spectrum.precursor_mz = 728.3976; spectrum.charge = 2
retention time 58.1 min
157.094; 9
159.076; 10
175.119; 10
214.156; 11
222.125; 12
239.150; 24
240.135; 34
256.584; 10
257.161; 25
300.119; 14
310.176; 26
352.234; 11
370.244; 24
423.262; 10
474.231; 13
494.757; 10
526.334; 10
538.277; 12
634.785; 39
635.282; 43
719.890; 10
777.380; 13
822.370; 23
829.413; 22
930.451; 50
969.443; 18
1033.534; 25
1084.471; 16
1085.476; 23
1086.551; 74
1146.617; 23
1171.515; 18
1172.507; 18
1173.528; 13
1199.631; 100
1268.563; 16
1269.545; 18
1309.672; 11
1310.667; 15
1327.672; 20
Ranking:
* KQIGVTYQDLYK [confident]
Formula: C67H106N16O20
Mass error: +2.6 ppm
Bond coverage: 9 of 11
Protein: Trans-1,2-dihydrobenzene-1,2-diol dehydrogenase (RvY_10670-1, A0A1D1VDI1)
Position in protein: 373-384
Precursor neutral mass: 1454.781 Da
Residues whose order the peaks leave open: G4-V5, Y7-Q8
Annotation:
157.094; 9 [n/a]
159.076; 10 [n/a]
175.119; 10 [n/a]
214.156; 11 [n/a]
222.125; 12 [n/a]
239.150; 24 [b2-H2O]
240.135; 34 [b2-NH3]
256.584; 10 [n/a]
257.161; 25 [b2]
300.119; 14 [n/a]
310.176; 26 [y2]
352.234; 11 [b3-H2O]
370.244; 24 [b3]
423.262; 10 [y3]
474.231; 13 [n/a]
494.757; 10 [n/a]
526.334; 10 [b5]
538.277; 12 [y4]
634.785; 39 [n/a]
635.282; 43 [n/a]
719.890; 10 [precursor-NH3++]
777.380; 13 [n/a]
822.370; 23 [n/a]
829.413; 22 [y6]
930.451; 50 [y7]
969.443; 18 [n/a]
1033.534; 25 [b9]
1084.471; 16 [n/a]
1085.476; 23 [n/a]
1086.551; 74 [y9]
1146.617; 23 [b10]
1171.515; 18 [n/a]
1172.507; 18 [n/a]
1173.528; 13 [n/a]
1199.631; 100 [y10]
1268.563; 16 [n/a]
1269.545; 18 [n/a]
1309.672; 11 [b11]
1310.667; 15 [y11-NH3]
1327.672; 20 [y11]
Probable second peptide in the scan: GEPSDFGQYSPDR, charge 2, m/z 727.81; its peaks: 175.119 y1, 474.231 y4, 822.370 y7, 969.443 y8, 1084.471 y9, 1268.563 y11

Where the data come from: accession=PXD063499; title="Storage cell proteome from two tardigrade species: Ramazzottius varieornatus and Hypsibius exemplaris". The study's record names Ramazzottius varieornatus and Hypsibius exemplaris. Recorded for this sample: material: storage cells; treatment: starved 48 h. Proteolysis was carried out with trypsin. The instrument was Orbitrap Exploris 480, and the fragmentation method was HCD.